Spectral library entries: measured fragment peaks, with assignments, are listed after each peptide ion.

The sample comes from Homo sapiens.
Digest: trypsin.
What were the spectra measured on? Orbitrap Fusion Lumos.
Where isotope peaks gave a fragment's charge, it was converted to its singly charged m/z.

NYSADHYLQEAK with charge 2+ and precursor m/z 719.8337
250.119(100) a2,
1161.546(55) y10,
136.076(54) imm. Y,
218.151(50) y2,
278.115(38) b2,
888.461(38) y7,
147.113(29) y1,
129.102(28) y1-H2O,
588.334(22) y5,
347.137(22) b3-H2O,
574.230(21),
964.421(20) b8,
233.092(20),
110.071(18) imm. H,
444.732(17) y7^2+,
347.193(16) y3,
751.410(15) y6,
581.288(15) y10^2+,
851.330(13) b7,
130.086(13) y1-NH3,
688.282(12) b6,
541.600(12),
430.962(11),
174.909(11),
440.793(11),
200.139(10) y2-H2O,
410.946(10),
479.113(10),
102.055(9) imm. E,
92.585(5),
94.560(5)
Reliability: confident

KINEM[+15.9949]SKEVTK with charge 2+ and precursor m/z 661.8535
1175.638(100),
922.491(54),
159.113(46),
120.081(43),
1078.583(38),
248.161(37) y2,
147.113(34) y1,
254.151(32),
601.301(28),
401.220(27),
129.102(27) y1-H2O,
829.412(25),
454.231(22),
851.458(21),
110.071(20),
476.271(18) y4,
217.134(17),
347.231(17) y3,
341.220(17),
136.076(17),
700.372(16),
325.188(16),
112.076(15),
976.481(15) b8,
130.086(15) y1-NH3,
226.156(14),
187.108(13),
217.082(11),
722.408(11),
472.256(10),
115.086(10),
245.129(10),
204.134(9),
748.376(9),
230.151(9) y2-H2O,
244.167(9),
189.087(8),
201.124(8),
575.338(8),
102.055(7) imm. E,
436.233(7),
376.187(7),
229.119(7),
358.178(7),
183.149(7),
576.265(6),
348.158(6),
252.109(6),
216.099(6),
847.438(6) b7,
504.246(5),
266.126(5),
228.134(5),
159.091(5),
357.181(5),
222.125(5),
675.341(5),
732.357(5),
458.264(5) y4-H2O,
573.311(5),
488.288(5),
632.313(4) b5,
200.139(4),
447.227(4)
Reliability: confident

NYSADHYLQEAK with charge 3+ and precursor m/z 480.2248
201.124(100) y2-NH3,
136.076(64) imm. Y,
731.426(40),
250.120(39) a2,
751.405(32) y6,
218.150(30) y2,
518.313(29),
888.461(26) y7,
147.113(26) y1,
186.124(25),
129.102(24) y1-H2O,
588.340(22) y5,
110.071(22) imm. H,
261.088(21) b2-NH3,
1074.530(21) y9,
1161.564(19) y10,
401.867(19),
130.086(17) y1-NH3,
233.093(17),
732.407(13),
146.060(12),
229.119(12),
1003.492(11) y8,
411.165(11) SADH internal,
687.319(11),
372.216(11),
333.194(10),
173.129(10),
107.049(10),
574.230(9),
617.382(9),
458.231(9) y4-NH3,
253.094(9) DH internal,
815.373(9),
475.256(9) y4,
347.193(9) y3,
585.317(8),
714.391(8),
329.185(8) y3-H2O,
141.102(7),
199.182(7),
301.132(6) HY internal,
101.071(6) imm. Q,
343.164(6),
188.072(6),
191.082(6),
200.140(6) y2-H2O,
383.169(6),
156.102(6),
489.279(6),
205.098(5),
169.097(5),
324.130(5),
944.422(5),
278.115(5) b2,
258.109(5) QE internal,
323.912(5),
131.081(5),
225.100(5) DH-CO internal,
457.245(5) y4-H2O,
175.119(5),
183.114(5),
102.055(5) imm. E,
500.291(5)
Reliability: confident